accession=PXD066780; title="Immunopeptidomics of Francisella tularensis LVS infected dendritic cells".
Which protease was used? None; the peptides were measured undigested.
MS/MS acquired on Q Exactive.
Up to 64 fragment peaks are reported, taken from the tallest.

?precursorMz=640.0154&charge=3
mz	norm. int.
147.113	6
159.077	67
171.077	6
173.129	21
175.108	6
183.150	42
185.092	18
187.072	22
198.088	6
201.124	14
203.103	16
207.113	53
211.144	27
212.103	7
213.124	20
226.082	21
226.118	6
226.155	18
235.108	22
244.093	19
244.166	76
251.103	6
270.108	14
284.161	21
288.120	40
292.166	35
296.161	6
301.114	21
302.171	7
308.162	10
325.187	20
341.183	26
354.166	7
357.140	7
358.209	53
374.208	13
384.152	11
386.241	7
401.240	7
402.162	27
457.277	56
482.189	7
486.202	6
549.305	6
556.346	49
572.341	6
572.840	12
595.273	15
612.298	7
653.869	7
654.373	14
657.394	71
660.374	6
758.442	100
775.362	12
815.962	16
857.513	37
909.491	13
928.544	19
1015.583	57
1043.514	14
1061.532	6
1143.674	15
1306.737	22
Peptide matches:
  TGENPIYKSAVTTVVNPK - almost certain
PTMs: none; Elemental formula: C85H140N22O28; Theoretical neutral mass: 1917.0207 Da; Mass error: +1.9 ppm; Bond coverage: 15 of 17; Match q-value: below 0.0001; Precursor neutral mass: 1917.024 Da; Order not fixed by the main ion series: T1-G2, P5-I6
Labelled peaks:
m/z 147.11: y1
m/z 244.17: y2
m/z 358.21: y3
m/z 457.28: y4
m/z 556.35: y5
m/z 657.39: y6
m/z 758.44: y7
m/z 857.51: y8
m/z 928.54: y9
m/z 1015.58: y10
m/z 1143.67: y11
m/z 572.34: y11^2
m/z 1306.74: y12
m/z 653.87: y12^2
m/z 815.96: y15^2
m/z 159.08: b2
m/z 288.12: b3
m/z 402.16: b4
m/z 612.30: b6
m/z 775.36: b7
m/z 1061.53: b10
m/z 226.16: y2-H2O
m/z 341.18: y3-NH3
m/z 270.11: b3-H2O
m/z 384.15: b4-H2O
m/z 482.19: b5-NH3
m/z 595.27: b6-NH3
m/z 1043.51: b10-H2O
m/z 173.13: int(VT-CO)
m/z 175.11: int(TT-CO)
m/z 183.15: int(PI-CO)
m/z 185.09: int(TT-H2O)
m/z 187.07: int(GE)
m/z 201.12: int(VT)
m/z 203.10: int(TT)
m/z 211.14: int(PI)
m/z 212.10: int(NP)
m/z 226.08: int(EN-H2O)
m/z 244.09: int(EN)
m/z 284.16: int(VTT-H2O)
m/z 292.17: int(YK)
m/z 301.11: int(GEN)
m/z 302.17: int(VTT)
m/z 325.19: int(NPI)
m/z 374.21: int(PIY)
m/z 386.24: int(KSAV)
m/z 401.24: int(VTTV)
m/z 660.37: int(PIYKSA)